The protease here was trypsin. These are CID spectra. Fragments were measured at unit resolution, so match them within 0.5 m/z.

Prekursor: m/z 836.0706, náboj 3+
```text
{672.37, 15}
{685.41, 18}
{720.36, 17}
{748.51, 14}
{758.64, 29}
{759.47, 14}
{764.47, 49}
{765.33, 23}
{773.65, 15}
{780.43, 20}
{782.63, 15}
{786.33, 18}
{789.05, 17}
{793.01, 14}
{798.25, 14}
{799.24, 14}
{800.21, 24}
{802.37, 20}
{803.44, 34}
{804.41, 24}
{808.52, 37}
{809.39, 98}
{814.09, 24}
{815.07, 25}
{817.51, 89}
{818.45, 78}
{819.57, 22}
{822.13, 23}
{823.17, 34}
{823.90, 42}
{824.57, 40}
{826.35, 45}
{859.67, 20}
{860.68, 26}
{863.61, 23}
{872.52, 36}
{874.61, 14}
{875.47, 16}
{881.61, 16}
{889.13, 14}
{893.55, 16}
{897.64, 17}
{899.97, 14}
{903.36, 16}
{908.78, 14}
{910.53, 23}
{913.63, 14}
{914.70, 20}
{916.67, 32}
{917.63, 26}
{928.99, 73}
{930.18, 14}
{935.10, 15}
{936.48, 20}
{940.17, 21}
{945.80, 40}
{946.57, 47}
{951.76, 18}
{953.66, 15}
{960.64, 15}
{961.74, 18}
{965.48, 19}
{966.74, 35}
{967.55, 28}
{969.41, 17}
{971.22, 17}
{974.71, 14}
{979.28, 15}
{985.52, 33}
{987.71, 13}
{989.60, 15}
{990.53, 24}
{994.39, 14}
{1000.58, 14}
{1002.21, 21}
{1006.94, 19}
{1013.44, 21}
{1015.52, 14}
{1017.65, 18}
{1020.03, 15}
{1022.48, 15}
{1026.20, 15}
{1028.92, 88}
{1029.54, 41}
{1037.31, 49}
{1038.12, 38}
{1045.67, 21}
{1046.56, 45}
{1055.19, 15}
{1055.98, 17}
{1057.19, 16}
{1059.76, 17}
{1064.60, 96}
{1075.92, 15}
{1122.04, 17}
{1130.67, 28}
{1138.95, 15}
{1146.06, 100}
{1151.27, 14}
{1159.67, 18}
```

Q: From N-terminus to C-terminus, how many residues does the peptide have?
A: 21 residues long.

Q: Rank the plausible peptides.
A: TNYASLLQVFWENHNPTQGMR - very high

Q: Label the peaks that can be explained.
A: 685.41 y11++, 803.44 y7, 808.52 y13++, 872.52 y14++, 928.99 y15++, 985.52 y16++, 990.53 b9, 1028.92 y17++, 1064.60 y18++, 1146.06 y19++